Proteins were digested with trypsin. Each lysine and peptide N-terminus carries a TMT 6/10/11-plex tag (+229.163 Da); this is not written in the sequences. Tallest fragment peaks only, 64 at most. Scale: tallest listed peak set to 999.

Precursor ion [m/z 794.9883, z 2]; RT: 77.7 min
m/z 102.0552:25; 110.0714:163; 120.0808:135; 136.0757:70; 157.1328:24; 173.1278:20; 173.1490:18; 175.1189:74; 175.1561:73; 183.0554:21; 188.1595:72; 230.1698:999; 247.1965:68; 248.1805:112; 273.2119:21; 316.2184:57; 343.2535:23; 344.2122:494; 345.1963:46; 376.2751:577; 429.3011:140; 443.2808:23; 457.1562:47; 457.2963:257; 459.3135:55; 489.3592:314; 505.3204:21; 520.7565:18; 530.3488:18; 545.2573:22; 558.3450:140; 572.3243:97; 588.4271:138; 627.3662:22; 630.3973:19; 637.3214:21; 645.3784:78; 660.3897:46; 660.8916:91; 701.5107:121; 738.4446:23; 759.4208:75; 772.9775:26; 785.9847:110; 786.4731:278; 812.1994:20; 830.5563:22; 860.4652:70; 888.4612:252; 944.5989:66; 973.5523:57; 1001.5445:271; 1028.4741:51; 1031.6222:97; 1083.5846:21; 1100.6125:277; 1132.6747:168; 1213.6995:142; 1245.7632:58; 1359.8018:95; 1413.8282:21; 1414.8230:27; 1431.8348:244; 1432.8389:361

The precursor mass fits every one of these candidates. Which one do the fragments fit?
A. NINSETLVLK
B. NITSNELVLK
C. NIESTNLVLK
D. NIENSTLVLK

B, sequence NITSNELVLK. b and y ions matched to peaks: 12 for A, 18 for B, 12 for C and 12 for D.

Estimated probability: 0.99
What each peak is:
whole tag	230.1698
y1	376.2751
b1	344.2122
y2	489.3592
prec-NH3++	786.4731
b8	1100.6125
b7	1001.5445
b2	457.2963
b6	888.4612
y8	1132.6747
b9	1213.6995
b3	558.3450
a2	429.3011
y3	588.4271
y4	701.5107
prec-H2O++	785.9847
y7	1031.6222
b4	645.3784
b5	759.4208
a6	860.4652
y6	944.5989
y9	1245.7632
a7	973.5523
a1	316.2184
imm E	102.0552
b4-H2O	627.3662
y5	830.5563
b8-NH3	1083.5846
a3	530.3488